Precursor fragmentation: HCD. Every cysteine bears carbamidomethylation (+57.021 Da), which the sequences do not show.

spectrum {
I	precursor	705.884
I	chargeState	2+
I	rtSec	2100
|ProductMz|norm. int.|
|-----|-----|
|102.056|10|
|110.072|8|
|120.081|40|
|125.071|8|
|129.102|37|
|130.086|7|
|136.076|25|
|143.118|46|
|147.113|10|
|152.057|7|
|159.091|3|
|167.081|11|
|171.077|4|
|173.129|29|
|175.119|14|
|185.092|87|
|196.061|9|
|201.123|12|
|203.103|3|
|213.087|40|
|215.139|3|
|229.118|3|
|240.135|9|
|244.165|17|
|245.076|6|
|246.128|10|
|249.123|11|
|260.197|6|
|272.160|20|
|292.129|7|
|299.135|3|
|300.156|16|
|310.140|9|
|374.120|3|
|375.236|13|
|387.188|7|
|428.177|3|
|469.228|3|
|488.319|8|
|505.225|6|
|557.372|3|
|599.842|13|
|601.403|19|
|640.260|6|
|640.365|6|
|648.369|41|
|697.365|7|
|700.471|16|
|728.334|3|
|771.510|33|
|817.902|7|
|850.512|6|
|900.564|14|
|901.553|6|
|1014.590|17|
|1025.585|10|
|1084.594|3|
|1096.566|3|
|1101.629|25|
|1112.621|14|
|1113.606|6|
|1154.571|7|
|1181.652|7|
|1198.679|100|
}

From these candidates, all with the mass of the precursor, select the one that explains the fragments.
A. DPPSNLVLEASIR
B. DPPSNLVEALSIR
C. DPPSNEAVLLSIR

C, peptide DPPSNEAVLLSIR.

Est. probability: 99%
Marked peaks:
  1198.679 y11
  185.092 a2
  648.369 y12(2+)
  213.087 b2
  771.510 y7
  173.129 internal LS-CO
  1101.629 y10
  601.403 y5
  1014.590 y9
  700.471 y6
  300.156 internal EAV
  175.119 y1
  599.842 y11(2+)
  375.236 y3
  201.123 internal LS
  102.056 imm E
  310.140 b3
  488.319 y4
  697.365 precursor-NH3(2+)
  292.129 b3-H2O
  1181.652 y11-NH3
  640.260 b6
  1084.594 y10-NH3
  299.135 internal PSN
  428.177 internal PSNE